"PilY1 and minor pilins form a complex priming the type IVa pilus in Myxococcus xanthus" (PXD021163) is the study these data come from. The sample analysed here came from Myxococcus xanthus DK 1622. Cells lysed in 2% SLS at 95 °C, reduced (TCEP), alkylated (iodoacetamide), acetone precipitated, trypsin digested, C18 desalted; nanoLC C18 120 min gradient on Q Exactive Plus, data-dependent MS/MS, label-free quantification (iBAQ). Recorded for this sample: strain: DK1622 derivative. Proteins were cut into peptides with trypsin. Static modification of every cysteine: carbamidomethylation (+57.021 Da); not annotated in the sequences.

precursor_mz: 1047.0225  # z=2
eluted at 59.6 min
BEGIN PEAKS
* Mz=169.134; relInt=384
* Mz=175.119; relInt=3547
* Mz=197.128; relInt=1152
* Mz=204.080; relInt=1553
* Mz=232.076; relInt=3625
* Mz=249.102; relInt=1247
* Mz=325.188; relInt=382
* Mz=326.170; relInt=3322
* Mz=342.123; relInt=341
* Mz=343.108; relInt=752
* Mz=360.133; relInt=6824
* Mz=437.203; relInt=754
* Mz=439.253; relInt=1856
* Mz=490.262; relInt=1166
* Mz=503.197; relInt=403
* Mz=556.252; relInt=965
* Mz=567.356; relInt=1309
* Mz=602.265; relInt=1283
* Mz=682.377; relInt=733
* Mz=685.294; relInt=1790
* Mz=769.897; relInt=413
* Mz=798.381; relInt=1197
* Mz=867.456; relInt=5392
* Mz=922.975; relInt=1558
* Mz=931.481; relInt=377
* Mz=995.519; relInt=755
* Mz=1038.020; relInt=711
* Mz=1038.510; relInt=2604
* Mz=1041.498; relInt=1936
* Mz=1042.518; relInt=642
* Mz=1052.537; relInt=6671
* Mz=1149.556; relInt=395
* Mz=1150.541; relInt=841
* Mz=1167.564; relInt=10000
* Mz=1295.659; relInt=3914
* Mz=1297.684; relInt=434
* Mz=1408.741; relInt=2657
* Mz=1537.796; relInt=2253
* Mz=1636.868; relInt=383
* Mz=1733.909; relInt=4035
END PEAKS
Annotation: int(PV-CO) = 169.134; y(1) = 175.119; int(PV) = 197.128; a(2) = 204.080; b(2) = 232.076; int(QPV) = 325.188; int(PVE) = 326.170; b(3)-H2O = 342.123; b(3)-NH3 = 343.108; b(3) = 360.133; int(PVEL) = 439.253; y(4) = 490.262; b(5) = 556.252; int(PVELKD) = 682.377; b(6) = 685.294; b(7) = 798.381; y(16)++ = 867.456; y(17)-NH3++ = 922.975; y(17)++ = 931.481; y(9) = 995.519; precursor-H2O++ = 1038.020; precursor-NH3++ = 1038.510; b(9) = 1041.498; y(10) = 1052.537; y(11)-H2O = 1149.556; y(11)-NH3 = 1150.541; y(11) = 1167.564; y(12) = 1295.659; y(13) = 1408.741; y(14) = 1537.796; y(15) = 1636.868; y(16) = 1733.909
Candidate peptides:
- CAQPVELKDGATSFVSLDR, 0.99
Modifications: only the fixed ones | Formula: C89H145N25O31S | Precursor error: +2.2 ppm | Intensity explained: 92% | Cleavages seen: 11 of 18 | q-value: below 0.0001 | Protein: 5'-nucleotidase family protein (MXAN_2470, Q1D9I3) | Species: Myxococcus xanthus | Precursor neutral mass: 2092.030 Da